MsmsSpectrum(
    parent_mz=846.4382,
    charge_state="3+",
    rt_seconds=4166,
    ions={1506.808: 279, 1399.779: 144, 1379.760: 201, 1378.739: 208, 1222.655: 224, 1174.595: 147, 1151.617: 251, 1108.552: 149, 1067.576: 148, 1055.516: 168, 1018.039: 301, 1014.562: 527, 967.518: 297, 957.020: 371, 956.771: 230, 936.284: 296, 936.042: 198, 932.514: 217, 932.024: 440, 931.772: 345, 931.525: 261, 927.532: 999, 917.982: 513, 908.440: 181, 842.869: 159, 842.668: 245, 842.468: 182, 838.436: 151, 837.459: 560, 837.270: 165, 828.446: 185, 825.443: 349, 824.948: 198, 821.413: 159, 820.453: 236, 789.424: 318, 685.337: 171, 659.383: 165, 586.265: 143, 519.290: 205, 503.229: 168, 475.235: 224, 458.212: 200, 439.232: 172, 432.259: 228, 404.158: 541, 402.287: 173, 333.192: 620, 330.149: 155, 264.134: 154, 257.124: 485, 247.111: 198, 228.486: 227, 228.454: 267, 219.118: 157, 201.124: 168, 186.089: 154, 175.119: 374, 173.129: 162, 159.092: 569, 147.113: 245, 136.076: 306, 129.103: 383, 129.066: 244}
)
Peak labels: {"y1": 147.11, "y2": 333.19, "y3": 432.26, "y8": 927.53, "y9": 1014.56, "y10": 1151.62, "y11": 1222.66, "y13": 1378.74, "y15": 1506.81, "y16^2": 789.42, "y17^2": 824.95, "y18^2": 917.98, "y19^2": 967.52, "y20^2": 1018.04, "y21^2": 1067.58, "b2": 129.07, "b3": 257.12, "b4": 404.16, "b5": 503.23, "y1-H2O": 129.10, "b5-CH4SO": 439.23, "b6-H2O": 586.27, "b7-H2O": 685.34, "a5": 475.24, "int. VT-CO": 173.13, "int. GQ": 186.09, "int. VT": 201.12, "int. M(ox)V-CO": 219.12, "int. M(ox)V": 247.11, "immonium W": 159.09, "y17^2+i": 825.44}
Proposed sequence: AGQM(ox)VTVWAAGAGVAHSPPSTLVWK
Match probability: 99%
Intensity explained: 56%
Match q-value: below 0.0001
Source protein: Lamin-B2 (LMNB2, Q03252)
Location: 525-549
Protein's organism: Homo sapiens
Neutral mass: 2536.293 Da
Order not shown by the fragments: A1-G2, G11-A12, G13-V14, P18-L22

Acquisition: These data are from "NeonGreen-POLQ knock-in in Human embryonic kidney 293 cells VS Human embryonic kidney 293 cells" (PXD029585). The sample is from Homo sapiens. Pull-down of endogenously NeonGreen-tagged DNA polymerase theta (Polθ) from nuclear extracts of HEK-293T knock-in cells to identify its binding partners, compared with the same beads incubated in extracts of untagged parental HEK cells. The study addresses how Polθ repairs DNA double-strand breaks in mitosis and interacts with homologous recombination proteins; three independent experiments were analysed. Conditions of this sample: strain: HEK-293T; material: nuclear extract; extract: mNeonGreen-Trap immunoprecipitation. Digestion enzyme: trypsin. Acquired on Orbitrap Exploris 480 with HCD.